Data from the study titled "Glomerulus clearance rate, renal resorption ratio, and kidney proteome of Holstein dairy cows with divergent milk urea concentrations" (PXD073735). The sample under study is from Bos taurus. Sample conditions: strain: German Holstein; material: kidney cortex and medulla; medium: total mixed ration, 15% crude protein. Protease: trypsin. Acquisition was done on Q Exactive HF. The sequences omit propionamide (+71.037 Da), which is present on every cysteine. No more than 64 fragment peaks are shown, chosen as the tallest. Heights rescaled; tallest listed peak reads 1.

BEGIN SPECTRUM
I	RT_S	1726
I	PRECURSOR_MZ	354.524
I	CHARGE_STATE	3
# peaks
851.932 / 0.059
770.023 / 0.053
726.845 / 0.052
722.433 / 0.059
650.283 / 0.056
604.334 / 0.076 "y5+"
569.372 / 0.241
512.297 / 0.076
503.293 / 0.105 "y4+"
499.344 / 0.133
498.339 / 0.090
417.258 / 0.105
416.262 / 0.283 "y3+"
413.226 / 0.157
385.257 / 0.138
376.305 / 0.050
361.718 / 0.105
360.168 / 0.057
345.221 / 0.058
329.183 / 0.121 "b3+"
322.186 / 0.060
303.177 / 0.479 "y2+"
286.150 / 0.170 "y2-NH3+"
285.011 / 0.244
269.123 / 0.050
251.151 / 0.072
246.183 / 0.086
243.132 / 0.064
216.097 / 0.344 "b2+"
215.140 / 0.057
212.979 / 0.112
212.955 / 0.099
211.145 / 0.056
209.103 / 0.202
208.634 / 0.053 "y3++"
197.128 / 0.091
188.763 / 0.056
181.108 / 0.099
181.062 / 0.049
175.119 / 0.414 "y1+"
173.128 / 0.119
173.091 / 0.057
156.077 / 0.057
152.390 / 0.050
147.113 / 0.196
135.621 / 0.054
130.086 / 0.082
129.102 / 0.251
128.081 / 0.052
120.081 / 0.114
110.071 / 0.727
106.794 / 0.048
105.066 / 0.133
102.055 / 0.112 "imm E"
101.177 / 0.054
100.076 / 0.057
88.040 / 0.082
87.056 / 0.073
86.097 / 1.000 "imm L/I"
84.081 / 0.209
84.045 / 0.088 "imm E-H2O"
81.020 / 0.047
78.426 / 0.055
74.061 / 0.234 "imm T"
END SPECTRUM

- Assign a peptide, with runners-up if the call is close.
  SQLETSLQR
P(correct): 0.99
Could also be: -